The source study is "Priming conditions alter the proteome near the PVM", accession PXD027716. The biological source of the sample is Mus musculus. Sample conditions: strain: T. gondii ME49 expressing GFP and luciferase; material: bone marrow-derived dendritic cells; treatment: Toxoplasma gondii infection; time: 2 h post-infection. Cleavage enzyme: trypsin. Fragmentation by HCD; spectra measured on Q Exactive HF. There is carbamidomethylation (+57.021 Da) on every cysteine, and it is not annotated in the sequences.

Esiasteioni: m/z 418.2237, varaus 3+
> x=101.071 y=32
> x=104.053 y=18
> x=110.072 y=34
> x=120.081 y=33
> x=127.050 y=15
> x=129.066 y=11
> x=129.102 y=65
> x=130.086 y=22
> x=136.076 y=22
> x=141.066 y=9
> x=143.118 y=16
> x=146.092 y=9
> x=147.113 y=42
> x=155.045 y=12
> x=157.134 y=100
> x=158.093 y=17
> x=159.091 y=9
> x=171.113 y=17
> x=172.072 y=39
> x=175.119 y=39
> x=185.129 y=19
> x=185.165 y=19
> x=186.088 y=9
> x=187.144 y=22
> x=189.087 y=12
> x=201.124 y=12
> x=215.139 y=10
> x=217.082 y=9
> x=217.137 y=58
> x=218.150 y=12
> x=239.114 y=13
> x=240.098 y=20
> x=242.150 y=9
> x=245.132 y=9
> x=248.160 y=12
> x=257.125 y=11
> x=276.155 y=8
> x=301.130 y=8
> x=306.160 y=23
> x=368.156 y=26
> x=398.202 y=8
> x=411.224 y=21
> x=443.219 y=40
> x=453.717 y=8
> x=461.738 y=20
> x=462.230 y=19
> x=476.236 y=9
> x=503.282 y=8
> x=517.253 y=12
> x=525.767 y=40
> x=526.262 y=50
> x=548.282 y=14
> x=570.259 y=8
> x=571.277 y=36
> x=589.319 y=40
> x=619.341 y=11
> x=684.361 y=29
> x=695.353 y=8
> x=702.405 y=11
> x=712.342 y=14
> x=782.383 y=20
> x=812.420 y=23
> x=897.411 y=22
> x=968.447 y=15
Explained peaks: 175.12 y(1) +R, 306.16 y(2) +M, 443.22 y(3) +H, 571.28 y(4) +Q, 684.36 y(5) +L, 812.42 y(6) +Q, 185.13 b(2) +AL, 158.09 y(1)-NH3, 398.20 y(6)-NH3 2+, 462.23 y(7)-NH3 2+, 526.26 y(8)-NH3 2+, 157.13 a(2), 101.07 imm(Q), 104.05 imm(M), 110.07 imm(H)
Likeliest peptide: ALQQQLQHMR (99%)
PTMs: none
Chemical formula: C52H89N19O15S
Theoretical neutral mass: 1251.6506 Da
Precursor mass error: -1.1 ppm
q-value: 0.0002
Organism: Mus musculus
Measured neutral mass: 1251.649 Da
Apparently also in the isolation window: LGNADSFHYTK [z=3] - 147.11 y(1), 171.11 b(2), 248.16 y(2), 411.22 y(3), 548.28 y(4), 695.35 y(5), 782.38 y(6), 897.41 y(7), 968.45 y(8)